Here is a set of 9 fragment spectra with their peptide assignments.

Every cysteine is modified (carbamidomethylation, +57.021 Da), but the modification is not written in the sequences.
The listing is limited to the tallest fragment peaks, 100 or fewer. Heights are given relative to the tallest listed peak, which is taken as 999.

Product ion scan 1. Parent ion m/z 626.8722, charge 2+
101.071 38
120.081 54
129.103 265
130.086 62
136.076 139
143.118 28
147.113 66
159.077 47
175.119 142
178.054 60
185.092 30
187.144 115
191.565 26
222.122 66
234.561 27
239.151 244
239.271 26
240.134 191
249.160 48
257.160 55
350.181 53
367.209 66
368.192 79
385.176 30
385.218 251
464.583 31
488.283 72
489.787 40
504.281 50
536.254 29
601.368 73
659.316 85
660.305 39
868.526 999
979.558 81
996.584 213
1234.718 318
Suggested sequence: QKQPGLIVVDR, almost certain
Peaks accounted for:
175.119 y1
488.283 y4
601.368 y5
868.526 y8
996.584 y9
257.160 b2
385.218 b3
979.558 y9-NH3
489.787 y9-H2O++
239.151 b2-H2O
240.134 b2-NH3
367.209 b3-H2O
368.192 b3-NH3
101.071 a1

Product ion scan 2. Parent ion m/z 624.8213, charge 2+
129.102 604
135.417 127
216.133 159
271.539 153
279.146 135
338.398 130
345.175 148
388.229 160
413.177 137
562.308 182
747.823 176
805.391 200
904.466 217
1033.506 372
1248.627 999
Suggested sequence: SKEVQDMQKR, highly likely
Peaks accounted for:
562.308 y4
805.391 y6
904.466 y7
1033.506 y8
216.133 b2
345.175 b3
1248.627 precursor

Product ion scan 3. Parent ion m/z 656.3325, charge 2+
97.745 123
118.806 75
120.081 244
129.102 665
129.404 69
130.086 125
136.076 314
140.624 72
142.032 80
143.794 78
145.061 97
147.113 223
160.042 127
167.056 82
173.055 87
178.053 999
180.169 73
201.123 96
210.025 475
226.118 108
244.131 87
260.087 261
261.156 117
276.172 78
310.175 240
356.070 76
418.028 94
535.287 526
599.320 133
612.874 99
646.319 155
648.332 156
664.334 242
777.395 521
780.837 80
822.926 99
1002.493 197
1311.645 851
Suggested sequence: DGSFKIEPQYK, almost certain
Peaks accounted for:
147.113 y1
310.175 y2
535.287 y4
664.334 y5
173.055 b2
260.087 b3
648.332 b6
1002.493 b9
129.102 y1-H2O
130.086 y1-NH3
646.319 y5-H2O
145.061 a2
120.081 immonium F
136.076 immonium Y

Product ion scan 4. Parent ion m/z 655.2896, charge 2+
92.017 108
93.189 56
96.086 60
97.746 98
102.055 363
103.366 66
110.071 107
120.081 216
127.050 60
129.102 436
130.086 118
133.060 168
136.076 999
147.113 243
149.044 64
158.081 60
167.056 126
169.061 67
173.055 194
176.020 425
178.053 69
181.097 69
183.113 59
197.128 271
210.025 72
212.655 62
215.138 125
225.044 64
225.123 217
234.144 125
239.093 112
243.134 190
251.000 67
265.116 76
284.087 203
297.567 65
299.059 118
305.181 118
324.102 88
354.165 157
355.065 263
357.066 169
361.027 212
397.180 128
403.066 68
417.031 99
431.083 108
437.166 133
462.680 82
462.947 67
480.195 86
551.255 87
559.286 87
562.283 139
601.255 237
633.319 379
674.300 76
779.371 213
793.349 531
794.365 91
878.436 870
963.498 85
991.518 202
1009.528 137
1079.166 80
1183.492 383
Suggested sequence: [Gln->pyro-Glu]-QLEYCAEQASK, almost certain
Peaks accounted for:
147.113 y1
234.144 y2
305.181 y3
562.283 y5
633.319 y6
793.349 y7
397.180 y7++
225.123 b2
354.165 b3
129.102 y1-H2O
130.086 y1-NH3
197.128 a2
102.055 immonium E
136.076 immonium Y

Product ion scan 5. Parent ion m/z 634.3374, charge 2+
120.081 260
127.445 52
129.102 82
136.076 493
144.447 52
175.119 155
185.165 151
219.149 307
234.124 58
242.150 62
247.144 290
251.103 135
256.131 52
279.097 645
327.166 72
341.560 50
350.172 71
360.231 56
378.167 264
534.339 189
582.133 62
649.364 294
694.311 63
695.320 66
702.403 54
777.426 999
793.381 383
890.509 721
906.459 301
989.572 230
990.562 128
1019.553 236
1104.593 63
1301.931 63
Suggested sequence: YDVIQDFVIR, almost certain
Peaks accounted for:
175.119 y1
534.339 y4
649.364 y5
777.426 y6
890.509 y7
989.572 y8
1104.593 y9
279.097 b2
378.167 b3
251.103 a2
350.172 a3
219.149 internal FV-CO
242.150 internal IQ
247.144 internal FV
360.231 internal FVI
120.081 immonium F
136.076 immonium Y

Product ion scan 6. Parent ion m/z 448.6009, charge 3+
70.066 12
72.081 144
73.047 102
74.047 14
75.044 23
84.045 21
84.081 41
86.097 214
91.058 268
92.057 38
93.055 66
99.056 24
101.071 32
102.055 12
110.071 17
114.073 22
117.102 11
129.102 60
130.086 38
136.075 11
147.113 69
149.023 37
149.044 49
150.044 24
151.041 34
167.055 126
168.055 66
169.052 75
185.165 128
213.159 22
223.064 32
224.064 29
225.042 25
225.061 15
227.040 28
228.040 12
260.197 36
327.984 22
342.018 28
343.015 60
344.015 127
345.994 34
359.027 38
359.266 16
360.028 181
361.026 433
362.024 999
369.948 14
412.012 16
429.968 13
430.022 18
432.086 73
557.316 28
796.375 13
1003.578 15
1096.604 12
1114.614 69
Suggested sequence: LVQSSENKVVIK, highly likely
Peaks accounted for:
147.113 y1
260.197 y2
359.266 y3
1003.578 y9
213.159 b2
129.102 y1-H2O
130.086 y1-NH3
1114.614 y10-NH3
557.316 y10-H2O++
185.165 a2
72.081 immonium V
84.045 immonium E-H2O
84.081 immonium K-NH3
86.097 immonium L/I
101.071 immonium Q
102.055 immonium E

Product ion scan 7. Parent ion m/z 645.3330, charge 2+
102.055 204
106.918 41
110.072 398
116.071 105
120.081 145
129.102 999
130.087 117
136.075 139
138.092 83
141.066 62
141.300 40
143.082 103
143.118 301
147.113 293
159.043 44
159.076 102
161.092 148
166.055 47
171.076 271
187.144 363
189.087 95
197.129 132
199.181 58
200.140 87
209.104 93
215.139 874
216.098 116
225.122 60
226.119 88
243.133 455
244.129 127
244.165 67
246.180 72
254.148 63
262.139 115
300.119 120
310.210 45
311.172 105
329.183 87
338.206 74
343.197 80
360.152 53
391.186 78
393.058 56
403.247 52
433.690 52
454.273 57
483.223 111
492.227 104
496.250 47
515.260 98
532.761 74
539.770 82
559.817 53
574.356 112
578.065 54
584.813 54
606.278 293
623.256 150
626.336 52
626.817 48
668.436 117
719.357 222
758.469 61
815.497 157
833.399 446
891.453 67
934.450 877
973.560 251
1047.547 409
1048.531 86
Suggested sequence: ELLTNINTEDK, almost certain
Peaks accounted for:
147.113 y1
262.139 y2
391.186 y3
492.227 y4
606.278 y5
719.357 y6
833.399 y7
934.450 y8
243.133 b2
129.102 y1-H2O
130.087 y1-NH3
244.129 y2-H2O
515.260 y9-H2O++
225.122 b2-H2O
338.206 b3-H2O
102.055 a1
215.139 a2
216.098 internal TN
311.172 internal LTN-H2O
329.183 internal LTN

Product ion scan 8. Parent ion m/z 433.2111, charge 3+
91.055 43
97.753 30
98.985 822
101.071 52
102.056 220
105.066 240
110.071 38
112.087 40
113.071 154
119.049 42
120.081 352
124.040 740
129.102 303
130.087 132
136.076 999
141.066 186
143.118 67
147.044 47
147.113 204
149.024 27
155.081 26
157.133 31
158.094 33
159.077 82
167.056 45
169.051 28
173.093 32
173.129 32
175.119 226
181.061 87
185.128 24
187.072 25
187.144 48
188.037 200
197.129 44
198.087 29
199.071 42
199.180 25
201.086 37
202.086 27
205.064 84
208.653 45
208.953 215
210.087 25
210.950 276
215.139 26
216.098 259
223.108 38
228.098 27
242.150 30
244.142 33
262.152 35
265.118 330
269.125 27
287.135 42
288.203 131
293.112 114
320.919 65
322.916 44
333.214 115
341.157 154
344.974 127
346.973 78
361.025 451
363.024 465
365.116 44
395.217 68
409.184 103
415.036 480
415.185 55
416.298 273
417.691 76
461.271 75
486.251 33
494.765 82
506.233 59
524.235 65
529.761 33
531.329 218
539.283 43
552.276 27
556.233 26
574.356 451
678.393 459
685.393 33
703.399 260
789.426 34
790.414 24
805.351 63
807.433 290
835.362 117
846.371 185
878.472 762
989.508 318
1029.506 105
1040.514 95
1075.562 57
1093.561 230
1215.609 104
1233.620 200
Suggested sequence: GM[Oxidation]SQAEFDKLR, almost certain
Peaks accounted for:
175.119 y1
288.203 y2
416.298 y3
208.653 y3++
531.329 y4
678.393 y5
807.433 y6
878.472 y7
1093.561 y9
205.064 b2
158.094 y1-NH3
789.426 y6-H2O
790.414 y6-NH3
395.217 y6-H2O++
989.508 y8-NH3
494.765 y8-H2O++
1075.562 y9-H2O
141.066 b2-CH4SO
228.098 b3-CH4SO
556.233 b6-CH4SO
269.125 internal SQA-H2O
287.135 internal SQA
101.071 immonium Q
102.056 immonium E
112.087 immonium R-NH3
120.081 immonium F

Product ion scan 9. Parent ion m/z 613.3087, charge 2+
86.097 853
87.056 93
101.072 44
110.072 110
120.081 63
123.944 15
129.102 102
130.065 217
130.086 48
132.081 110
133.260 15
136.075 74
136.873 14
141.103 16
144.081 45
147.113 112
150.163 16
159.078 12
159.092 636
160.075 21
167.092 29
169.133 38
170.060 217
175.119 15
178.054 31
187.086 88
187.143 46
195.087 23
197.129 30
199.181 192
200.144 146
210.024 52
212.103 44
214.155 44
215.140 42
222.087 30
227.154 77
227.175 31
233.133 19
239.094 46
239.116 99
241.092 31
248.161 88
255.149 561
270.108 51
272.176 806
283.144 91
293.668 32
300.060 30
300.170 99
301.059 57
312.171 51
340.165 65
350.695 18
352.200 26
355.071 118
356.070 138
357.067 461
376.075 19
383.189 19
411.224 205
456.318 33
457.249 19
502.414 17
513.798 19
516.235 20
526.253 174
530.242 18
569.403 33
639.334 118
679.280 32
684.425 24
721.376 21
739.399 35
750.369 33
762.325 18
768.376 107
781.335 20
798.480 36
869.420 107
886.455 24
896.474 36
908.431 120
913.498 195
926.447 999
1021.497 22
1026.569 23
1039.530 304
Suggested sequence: WLGTELDYTK, almost certain
Peaks accounted for:
147.113 y1
248.161 y2
411.224 y3
526.253 y4
639.334 y5
768.376 y6
869.420 y7
926.447 y8
1039.530 y9
300.170 b2
129.102 y1-H2O
130.086 y1-NH3
750.369 y6-H2O
908.431 y8-H2O
272.176 a2
159.078 internal GT
86.097 immonium L/I
136.075 immonium Y
159.092 immonium W

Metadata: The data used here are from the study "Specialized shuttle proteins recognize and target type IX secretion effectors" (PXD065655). Organism of origin: Flavobacterium johnsoniae. The proteins had been digested by trypsin. Instrument used: Q Exactive Plus. Peaks come from MaxQuant's processed lists, in which most multiply charged fragments are given as 1+.